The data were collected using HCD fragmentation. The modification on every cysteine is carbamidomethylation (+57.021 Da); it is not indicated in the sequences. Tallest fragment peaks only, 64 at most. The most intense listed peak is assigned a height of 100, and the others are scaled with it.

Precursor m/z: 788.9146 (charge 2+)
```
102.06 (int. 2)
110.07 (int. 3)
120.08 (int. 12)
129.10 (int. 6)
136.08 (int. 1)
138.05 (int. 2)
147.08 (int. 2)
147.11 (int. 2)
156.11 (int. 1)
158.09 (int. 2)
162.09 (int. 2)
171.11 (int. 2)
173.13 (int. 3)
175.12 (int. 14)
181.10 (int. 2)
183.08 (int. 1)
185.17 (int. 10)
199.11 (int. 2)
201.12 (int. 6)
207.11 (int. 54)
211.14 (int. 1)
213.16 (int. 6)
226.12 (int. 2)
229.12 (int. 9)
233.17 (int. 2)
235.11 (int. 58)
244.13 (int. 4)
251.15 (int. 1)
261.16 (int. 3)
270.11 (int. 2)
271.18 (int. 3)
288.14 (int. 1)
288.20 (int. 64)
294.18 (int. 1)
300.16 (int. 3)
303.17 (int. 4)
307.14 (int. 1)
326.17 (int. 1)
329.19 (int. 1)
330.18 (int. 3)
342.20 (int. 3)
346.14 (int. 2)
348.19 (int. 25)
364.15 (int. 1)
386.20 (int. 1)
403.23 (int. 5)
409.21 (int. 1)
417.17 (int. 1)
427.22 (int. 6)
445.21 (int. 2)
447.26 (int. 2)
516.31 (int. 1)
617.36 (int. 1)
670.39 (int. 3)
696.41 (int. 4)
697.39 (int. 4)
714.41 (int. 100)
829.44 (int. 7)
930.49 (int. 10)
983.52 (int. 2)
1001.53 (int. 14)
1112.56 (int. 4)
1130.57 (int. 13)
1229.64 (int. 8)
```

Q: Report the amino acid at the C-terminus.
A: Arginine (R)

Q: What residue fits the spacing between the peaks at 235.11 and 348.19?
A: A residue mass of 113.08, that of leucine or isoleucine (L/I), matches the observed gap of 113.08.

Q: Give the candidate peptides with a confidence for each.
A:
1. SFIVEATDPTIDLR: high, 99%

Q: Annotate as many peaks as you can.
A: {"y6": 714.41, "y2": 288.20, "b2": 235.11, "a2": 207.11, "b3": 348.19, "y9": 1001.53, "y1": 175.12, "y10": 1130.57, "F immonium": 120.08, "y8": 930.49, "int IV-CO": 185.17, "int VE": 229.12, "y11": 1229.64, "y7": 829.44, "int VE-CO": 201.12, "int IV": 213.16, "int DPTI": 427.22, "y3": 403.23, "y6-NH3": 697.39, "y10-H2O": 1112.56, "y6-H2O": 696.41, "y2-NH3": 271.18, "int FI": 261.16, "int IVE": 342.20, "b3-H2O": 330.18, "int VEA": 300.16, "b4": 447.26, "y1-NH3": 158.09, "int FI-CO": 233.17, "int PT": 199.11, "int PT-H2O": 181.10, "E immonium": 102.06, "int PT-CO": 171.11, "y9-H2O": 983.52, "y3-NH3": 386.20, "y4": 516.31, "y5": 617.36}

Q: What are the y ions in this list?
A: y1, y2, y3, y4, y5, y6, y7, y8, y9, y10 and y11.

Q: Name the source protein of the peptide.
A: Cadherin-5 (CDH5, P33151), residues 334 to 347.

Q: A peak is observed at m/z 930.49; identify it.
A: The annotation at m/z 930.49 is y8, which stands for the last 8 residues (TDPTIDLR), charge 1+.

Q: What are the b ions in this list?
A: b2, b3 and b4.